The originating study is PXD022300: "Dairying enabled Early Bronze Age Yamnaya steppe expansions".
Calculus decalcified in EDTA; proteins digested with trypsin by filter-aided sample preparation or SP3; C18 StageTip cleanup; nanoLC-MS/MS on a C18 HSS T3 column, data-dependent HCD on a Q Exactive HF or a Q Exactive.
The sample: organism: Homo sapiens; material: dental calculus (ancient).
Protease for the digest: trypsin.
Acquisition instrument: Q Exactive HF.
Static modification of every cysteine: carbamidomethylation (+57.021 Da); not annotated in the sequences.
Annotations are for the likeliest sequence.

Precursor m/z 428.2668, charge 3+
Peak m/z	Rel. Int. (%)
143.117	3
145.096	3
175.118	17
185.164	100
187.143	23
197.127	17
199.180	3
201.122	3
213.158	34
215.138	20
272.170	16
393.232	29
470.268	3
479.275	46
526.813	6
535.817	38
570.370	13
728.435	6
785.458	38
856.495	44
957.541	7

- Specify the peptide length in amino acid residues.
  13 residues long.

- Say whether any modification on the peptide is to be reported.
  No modification to report.

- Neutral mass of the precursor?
  Multiplying (m/z − 1.00728) by 3 gives a neutral mass of 1281.779 Da.

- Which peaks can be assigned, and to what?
  175.118: y(1)+, 185.164: a(2)+, 187.143: int(LT-CO), 197.127: int(LT-H2O), 213.158: b(2)+, 215.138: int(LT), 272.170: y(2)+, 393.232: y(8)++, 470.268: y(10)-H2O++, 479.275: y(10)++, 526.813: y(11)-H2O++, 535.817: y(11)++, 570.370: y(5)+, 728.435: y(7)+, 785.458: y(8)+, 856.495: y(9)+, 957.541: y(10)+

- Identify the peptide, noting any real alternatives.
  1. VILTAGGTGLKPR, very high, 99%